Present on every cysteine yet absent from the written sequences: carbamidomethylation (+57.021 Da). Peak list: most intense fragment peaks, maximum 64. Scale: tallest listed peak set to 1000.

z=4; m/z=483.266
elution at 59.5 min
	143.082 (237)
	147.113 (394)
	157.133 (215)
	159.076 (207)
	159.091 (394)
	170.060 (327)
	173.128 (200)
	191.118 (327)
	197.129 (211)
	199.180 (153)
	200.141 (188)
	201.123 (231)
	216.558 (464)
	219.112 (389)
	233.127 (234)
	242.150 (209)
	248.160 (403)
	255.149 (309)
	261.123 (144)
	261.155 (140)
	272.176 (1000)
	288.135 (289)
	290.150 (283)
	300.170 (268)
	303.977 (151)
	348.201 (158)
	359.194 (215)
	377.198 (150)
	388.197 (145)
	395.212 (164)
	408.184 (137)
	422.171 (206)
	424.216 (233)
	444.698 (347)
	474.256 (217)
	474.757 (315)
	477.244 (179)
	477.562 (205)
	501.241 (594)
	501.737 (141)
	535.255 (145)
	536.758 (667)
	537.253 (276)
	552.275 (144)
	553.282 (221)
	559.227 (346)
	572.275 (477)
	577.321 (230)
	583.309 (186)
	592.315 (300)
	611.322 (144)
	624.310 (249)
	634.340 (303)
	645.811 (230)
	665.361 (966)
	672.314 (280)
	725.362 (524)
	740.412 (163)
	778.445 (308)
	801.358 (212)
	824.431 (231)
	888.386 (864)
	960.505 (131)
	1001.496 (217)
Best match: PIHEILQHTNLGSLETK - high
Modified residues: none
Formula: C85H140N24O27
Calculated monoisotopic mass: 1929.0320 Da
Matched intensity: 14%
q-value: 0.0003
Protein's organism: Bos taurus
Fragment ions:
- 248.160: y(2)
- 147.113: y(1)
- 634.340: y(6)
- 592.315: b(10)(2+)
- 577.321: y(5)
- 359.194: y(3)-18
- 583.309: b(10)-18(2+)
- 477.244: b(4)
- 395.212: b(10)(3+)
- 348.201: b(3)
- 377.198: y(3)

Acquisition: Sample: Bos taurus. The digesting enzyme was trypsin. The spectra come from Q Exactive, and fragmentation was by HCD.